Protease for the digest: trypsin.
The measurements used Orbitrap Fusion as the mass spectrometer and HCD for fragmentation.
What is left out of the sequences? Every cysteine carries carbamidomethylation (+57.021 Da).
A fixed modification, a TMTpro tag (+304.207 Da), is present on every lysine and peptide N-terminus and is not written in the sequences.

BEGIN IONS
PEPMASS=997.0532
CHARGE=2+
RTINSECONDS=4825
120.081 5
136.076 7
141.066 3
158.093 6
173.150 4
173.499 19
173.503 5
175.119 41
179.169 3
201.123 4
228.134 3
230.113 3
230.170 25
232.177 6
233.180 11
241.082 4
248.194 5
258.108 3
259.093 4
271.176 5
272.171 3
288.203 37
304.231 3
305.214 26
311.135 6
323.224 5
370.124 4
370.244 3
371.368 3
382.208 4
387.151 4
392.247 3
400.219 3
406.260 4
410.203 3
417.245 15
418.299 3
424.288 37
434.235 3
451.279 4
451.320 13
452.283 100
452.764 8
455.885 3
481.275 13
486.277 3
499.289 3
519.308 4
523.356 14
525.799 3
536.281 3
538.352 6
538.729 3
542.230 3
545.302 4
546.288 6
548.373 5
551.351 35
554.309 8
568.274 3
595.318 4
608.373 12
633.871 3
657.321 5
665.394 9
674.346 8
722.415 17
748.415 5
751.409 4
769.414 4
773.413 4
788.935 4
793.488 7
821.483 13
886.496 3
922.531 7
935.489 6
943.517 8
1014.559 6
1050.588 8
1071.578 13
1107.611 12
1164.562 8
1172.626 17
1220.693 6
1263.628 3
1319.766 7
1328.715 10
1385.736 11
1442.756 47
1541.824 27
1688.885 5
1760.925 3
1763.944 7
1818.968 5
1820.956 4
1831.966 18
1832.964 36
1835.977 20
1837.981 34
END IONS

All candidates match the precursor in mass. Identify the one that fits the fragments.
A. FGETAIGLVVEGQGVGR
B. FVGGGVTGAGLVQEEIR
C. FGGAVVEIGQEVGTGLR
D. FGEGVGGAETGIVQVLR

B
b and y ions with a match: 4 for A, 26 for B, 5 for C and 5 for D.

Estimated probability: 99%
Assigned peaks:
- y1 +R, 175.119
- y2 +I, 288.203
- y3 +E, 417.245
- y4 +E, 546.288
- y5 +Q, 674.346
- y6 +V, 773.413
- y7 +L, 886.496
- y8 +G, 943.517
- y9 +A, 1014.559
- y10 +G, 1071.578
- y11 +T, 1172.626
- y13 +GV, 1328.715
- y14 +G, 1385.736
- y15 +G, 1442.756
- y16 +V, 1541.824
- b1 +F, 452.283
- b2 +V, 551.351
- b3 +G, 608.373
- b4 +G, 665.394
- b5 +G, 722.415
- b6 +V, 821.483
- b7 +T, 922.531
- b9 +GA, 1050.588
- b10 +G, 1107.611
- b11 +L, 1220.693
- b12 +V, 1319.766
- y1-NH3, 158.093
- y2-NH3, 271.176
- y3-NH3, 400.219
- y5-NH3, 657.321
- b15-NH3, 1688.885
- a1, 424.288
- a2, 523.356
- a6, 793.488
- VT internal, 201.123
- VQ internal, 228.134
- TGA internal, 230.113
- EE-H2O internal, 241.082
- QE internal, 258.108
- EE internal, 259.093
- QEE internal, 387.151
- imm F, 120.081
- tag ion, 305.214